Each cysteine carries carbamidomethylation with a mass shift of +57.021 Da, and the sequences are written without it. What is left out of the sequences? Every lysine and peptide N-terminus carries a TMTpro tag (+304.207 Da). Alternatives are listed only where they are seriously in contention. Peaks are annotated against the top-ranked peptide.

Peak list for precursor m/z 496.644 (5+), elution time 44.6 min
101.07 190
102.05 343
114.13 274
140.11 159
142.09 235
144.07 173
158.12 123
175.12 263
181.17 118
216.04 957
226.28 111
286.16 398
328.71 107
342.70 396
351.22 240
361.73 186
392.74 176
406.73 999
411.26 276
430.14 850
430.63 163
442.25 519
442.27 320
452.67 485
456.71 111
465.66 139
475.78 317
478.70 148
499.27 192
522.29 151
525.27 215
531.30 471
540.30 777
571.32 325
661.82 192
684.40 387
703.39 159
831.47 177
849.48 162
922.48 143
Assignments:
175.12: y1
361.73: y3++
411.26: y4++
475.78: y5++
540.30: y6++
661.82: y7++
442.27: b1
571.32: b2
286.16: b2++
684.40: b3
342.70: b3++
406.73: b4++
442.25: b5++
499.27: b6++
531.30: y6-H2O++
101.07: Imm-Q
102.05: Imm-E
216.04: Imm-Y(ph)
Peptide call: HELQANCY(ph)EEVKDR (confidence 99%)
Modifications: phosphorylation on Y8
Formula: C90[13C]14H166N25[15N]4O36PS
Theoretical neutral mass: 2478.1860 Da
Share of listed intensity explained: 62%
Bond coverage: 12 of 13
From protein: Cofilin-1 (CFL1, P23528)
Location: 133-146
Protein's organism: Homo sapiens
Measured neutral mass: 2478.184 Da

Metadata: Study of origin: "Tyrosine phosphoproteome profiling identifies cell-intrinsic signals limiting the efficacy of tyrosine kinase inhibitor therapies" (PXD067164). Material from Homo sapiens was analysed. Urea lysis, reduction/alkylation, trypsin digestion, C18 desalting, TMTpro labelling and pooling, anti-phosphotyrosine (4G10, PT-66) immunoprecipitation plus Fe-NTA enrichment; 140-min C18 nanoLC gradient, DDA on Orbitrap Exploris 480. Experimental condition: material: cultured cancer cells; medium: RPMI-1640 with 10% FBS; extract: phosphotyrosine peptide immunoprecipitation then Fe-NTA enrichment. Peptides were produced with trypsin as the protease. Fragmentation by HCD; spectra measured on Orbitrap Exploris 480.